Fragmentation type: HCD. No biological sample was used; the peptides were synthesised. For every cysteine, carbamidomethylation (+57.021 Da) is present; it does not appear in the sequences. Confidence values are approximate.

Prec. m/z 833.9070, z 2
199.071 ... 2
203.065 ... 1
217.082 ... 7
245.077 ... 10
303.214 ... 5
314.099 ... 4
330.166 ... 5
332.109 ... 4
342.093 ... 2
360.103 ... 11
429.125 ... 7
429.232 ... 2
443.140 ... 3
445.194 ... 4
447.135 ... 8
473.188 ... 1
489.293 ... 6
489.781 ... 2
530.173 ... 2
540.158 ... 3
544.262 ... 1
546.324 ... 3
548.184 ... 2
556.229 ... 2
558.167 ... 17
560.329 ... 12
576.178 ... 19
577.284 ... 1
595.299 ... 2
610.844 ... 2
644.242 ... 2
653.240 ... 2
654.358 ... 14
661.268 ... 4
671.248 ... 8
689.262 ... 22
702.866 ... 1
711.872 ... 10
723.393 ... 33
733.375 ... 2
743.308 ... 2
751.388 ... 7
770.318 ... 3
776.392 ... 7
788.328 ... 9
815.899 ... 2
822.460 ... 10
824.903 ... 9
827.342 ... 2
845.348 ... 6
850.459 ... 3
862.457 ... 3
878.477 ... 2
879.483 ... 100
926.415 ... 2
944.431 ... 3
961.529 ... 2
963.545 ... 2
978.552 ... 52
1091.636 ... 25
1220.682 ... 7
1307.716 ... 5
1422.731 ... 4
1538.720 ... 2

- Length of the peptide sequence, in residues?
  14 residues long.

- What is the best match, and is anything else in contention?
  DEDSELVGVYAWRK, 0.99

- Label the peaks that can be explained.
  203.07 -> internal DS; 217.08 -> a2; 245.08 -> b2; 303.21 -> y2; 330.17 -> internal SEL; 332.11 -> a3; 342.09 -> b3-18; 360.10 -> b3; 429.13 -> b4-18; 429.23 -> internal SELV; 445.19 -> internal DSEL; 447.14 -> b4; 489.29 -> y3; 489.78 -> y8^2; 546.32 -> y9^2; 548.18 -> a5; 558.17 -> b5-18; 560.33 -> y4; 576.18 -> b5; 577.28 -> internal YAWR; 610.84 -> y10^2; 654.36 -> y11^2; 661.27 -> a6; 671.25 -> b6-18; 689.26 -> b6; 702.87 -> y12-18^2; 711.87 -> y12^2; 723.39 -> y5; 770.32 -> b7-18; 776.39 -> y13^2; 788.33 -> b7; 822.46 -> y6; 824.90 -> precursor-18^2; 827.34 -> b8-18; 845.35 -> b8; 862.46 -> y7-17; 879.48 -> y7; 926.42 -> b9-18; 961.53 -> y8-17; 978.55 -> y8; 1091.64 -> y9; 1220.68 -> y10; 1307.72 -> y11; 1422.73 -> y12

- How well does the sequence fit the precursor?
  The m/z calculates to 833.9072, so the error is -0.2 ppm.

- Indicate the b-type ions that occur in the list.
  b2, b3, b4, b5, b6, b7 and b8.

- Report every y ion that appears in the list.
  y2, y3, y4, y5, y6, y7, y8, y9, y10, y11, y12 and y13.

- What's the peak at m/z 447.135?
  The signal at m/z 447.135 is annotated b4: the first 4 residues (DEDS), charge 1+.